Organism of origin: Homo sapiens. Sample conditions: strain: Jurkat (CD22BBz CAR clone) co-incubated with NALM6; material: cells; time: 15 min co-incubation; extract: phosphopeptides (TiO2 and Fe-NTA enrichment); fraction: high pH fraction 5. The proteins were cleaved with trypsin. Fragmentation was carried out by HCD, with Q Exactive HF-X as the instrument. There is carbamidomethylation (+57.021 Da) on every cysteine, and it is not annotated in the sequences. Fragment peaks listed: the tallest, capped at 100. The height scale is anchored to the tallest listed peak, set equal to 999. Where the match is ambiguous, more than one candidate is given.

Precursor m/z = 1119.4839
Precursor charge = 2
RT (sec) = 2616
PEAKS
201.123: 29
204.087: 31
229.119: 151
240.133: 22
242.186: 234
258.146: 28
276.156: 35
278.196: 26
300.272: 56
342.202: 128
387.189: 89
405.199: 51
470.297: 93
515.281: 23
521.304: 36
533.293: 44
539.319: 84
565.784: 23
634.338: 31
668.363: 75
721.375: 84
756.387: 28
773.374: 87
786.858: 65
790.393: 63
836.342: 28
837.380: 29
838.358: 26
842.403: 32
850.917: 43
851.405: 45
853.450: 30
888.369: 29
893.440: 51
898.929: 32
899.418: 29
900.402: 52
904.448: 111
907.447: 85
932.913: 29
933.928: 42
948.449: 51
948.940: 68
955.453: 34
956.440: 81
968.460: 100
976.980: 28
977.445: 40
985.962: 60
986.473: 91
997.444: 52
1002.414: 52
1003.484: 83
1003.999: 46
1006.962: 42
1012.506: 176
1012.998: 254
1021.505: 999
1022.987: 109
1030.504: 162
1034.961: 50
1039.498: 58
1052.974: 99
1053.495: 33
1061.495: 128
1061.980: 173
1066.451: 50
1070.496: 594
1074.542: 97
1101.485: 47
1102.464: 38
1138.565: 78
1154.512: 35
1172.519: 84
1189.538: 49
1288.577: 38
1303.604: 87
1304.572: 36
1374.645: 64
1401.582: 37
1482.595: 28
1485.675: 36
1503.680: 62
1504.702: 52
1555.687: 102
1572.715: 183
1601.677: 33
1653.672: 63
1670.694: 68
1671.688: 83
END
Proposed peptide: VELKS(+79.97)EANDAVNS(+79.97)STKEEK (strong); VELKS(+79.97)EANDAVNSS(+79.97)TKEEK (very weak)
The peaks do not settle the modification site.
Formula: C85H146N24O42P2 | Calculated monoisotopic mass: 2236.9502 Da | Explained intensity: 40% | Bonds covered: 14 of 18 | Source protein: Protein CASC3 (CASC3, O15234) | Residues: 113-131 | Protein's organism: Homo sapiens | Order taken from the database: V1-E2, E6-A7, N8-D9, E18-K19
Matched peaks under the best match:
a2 201.123
b2 229.119
y2-H2O 258.146
y2 276.156
b3 342.202
y3-H2O 387.189
y3 405.199
b4 470.297
y4-H2O 515.281
y4 533.293
b5-H3PO4 539.319
y5 634.338
b6-H3PO4 668.363
y6 721.375
y7-H3PO4 790.393
b7 837.380
b8-H3PO4 853.450
y7 888.369
y8-H3PO4 904.448
b17-H3PO4^2 932.913
y17-H3PO4^2 956.440
b9-H3PO4 968.460
b18-H3PO4^2 997.444
y8 1002.414
b10-H3PO4 1039.498
b9 1066.451
precursor-H3PO4^2 1070.496
y10-H3PO4 1074.542
y9 1101.485
b11-H3PO4 1138.565
y10-H2O 1154.512
y10 1172.519
y12-H3PO4 1303.604
y13-H3PO4 1374.645
y12 1401.582
y14-H3PO4 1503.680
y14 1601.677
y15-H3PO4 1670.694
y15-H3PO4 13C 1671.688